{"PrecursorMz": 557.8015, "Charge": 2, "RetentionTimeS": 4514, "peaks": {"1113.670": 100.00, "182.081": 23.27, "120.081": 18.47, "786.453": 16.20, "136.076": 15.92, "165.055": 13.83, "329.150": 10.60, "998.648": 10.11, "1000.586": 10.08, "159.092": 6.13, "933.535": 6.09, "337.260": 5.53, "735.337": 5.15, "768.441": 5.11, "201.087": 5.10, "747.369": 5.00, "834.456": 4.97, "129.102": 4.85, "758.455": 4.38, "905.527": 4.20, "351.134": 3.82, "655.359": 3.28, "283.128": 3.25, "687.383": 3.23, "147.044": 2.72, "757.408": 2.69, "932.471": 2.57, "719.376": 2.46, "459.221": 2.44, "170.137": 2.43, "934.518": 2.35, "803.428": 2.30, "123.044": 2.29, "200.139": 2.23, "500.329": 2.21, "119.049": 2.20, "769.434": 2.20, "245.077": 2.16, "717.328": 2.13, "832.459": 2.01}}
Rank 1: KKAPDFVFY
Reliability: fairly confident
Mods: none
Formula: C56H79N11O13
Precursor mass error: +2.3 ppm
Explained intensity: 30%
Bond coverage: 3 of 8
Annotated peaks:
F immonium 120.081
Y immonium 136.076
y1 182.081
y2 329.150
b6 687.383
a7 758.455
b7-H2O 768.441
b7 786.453

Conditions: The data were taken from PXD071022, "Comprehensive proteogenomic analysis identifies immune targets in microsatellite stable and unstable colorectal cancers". organism=Homo sapiens. Recorded for this sample: material: primary tumor tissue (colon); clinical group: colorectal adenocarcinoma; extract: HLA class I peptides (W6/32 immunoprecipitation). The samples were not digested with a protease. Analysis was carried out on Orbitrap Ascend.